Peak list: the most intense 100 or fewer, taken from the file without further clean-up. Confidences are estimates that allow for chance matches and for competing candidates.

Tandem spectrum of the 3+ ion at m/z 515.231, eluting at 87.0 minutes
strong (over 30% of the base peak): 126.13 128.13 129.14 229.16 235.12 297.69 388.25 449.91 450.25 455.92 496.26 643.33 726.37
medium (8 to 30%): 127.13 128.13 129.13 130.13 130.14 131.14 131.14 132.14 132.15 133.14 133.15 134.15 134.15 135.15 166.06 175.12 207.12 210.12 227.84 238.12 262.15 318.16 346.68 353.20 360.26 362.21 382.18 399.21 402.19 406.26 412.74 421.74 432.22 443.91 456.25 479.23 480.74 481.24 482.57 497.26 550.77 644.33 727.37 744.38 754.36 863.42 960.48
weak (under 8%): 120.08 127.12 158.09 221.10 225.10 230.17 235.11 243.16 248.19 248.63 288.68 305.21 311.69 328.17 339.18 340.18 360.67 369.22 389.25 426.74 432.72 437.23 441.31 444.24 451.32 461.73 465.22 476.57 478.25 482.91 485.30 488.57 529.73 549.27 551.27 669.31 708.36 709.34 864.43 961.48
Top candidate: (tmtpro)-T(ph)PHT(ph)FPHSR [almost certain]
PTMs: a TMTpro tag on the N-terminus, phosphorylation on T1 and phosphorylation on T4
Intensity explained: 54%
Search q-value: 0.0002
Protein's organism: Homo sapiens
Neutral mass: 1542.671 Da
Order not shown by the fragments: P2-H3
Ions assigned: 120.08 is immonium F | 126.13 is reporter | 127.12 is reporter | 127.13 is reporter | 128.13 is reporter | 128.13 is reporter | 129.13 is reporter | 129.14 is reporter | 130.13 is reporter | 130.14 is reporter | 131.14 is reporter | 131.14 is reporter | 132.14 is reporter | 132.15 is reporter | 133.14 is reporter | 133.15 is reporter | 134.15 is reporter | 134.15 is reporter | 135.15 is reporter | 158.09 is y1-NH3 | 175.12 is y1 | 248.63 is y4++ | 262.15 is y2 | 305.21 is whole tag | 311.69 is b3-H3PO4++ | 360.67 is b3++ | 382.18 is y3-NH3 | 399.21 is y3 | 402.19 is b4-H3PO4++ | 432.22 is y7-H3PO4++ | 432.72 is y7-H3PO4++ 13C | 478.25 is y4-H2O | 479.23 is y4-NH3 | 480.74 is y8-H3PO4++ | 481.24 is y8-H3PO4++ 13C | 482.57 is parent-H3PO4+++ | 482.91 is parent-H3PO4+++ 13C | 485.30 is b2-H3PO4 | 496.26 is y4 | 497.26 is y4 13C | 529.73 is y8++ | 643.33 is y5 | 644.33 is y5 13C | 726.37 is y6-H3PO4 | 727.37 is y6-H3PO4 13C | 863.42 is y7-H3PO4 | 864.43 is y7-H3PO4 13C | 960.48 is y8-H3PO4 | 961.48 is y8-H3PO4 13C

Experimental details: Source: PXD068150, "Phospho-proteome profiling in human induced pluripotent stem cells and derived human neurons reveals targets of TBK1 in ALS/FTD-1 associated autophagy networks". Sample from Homo sapiens. The sample: method: TMTpro 18-plex, Orbitrap HCD MS2. Cleavage enzyme: trypsin. Which fragmentation method? HCD.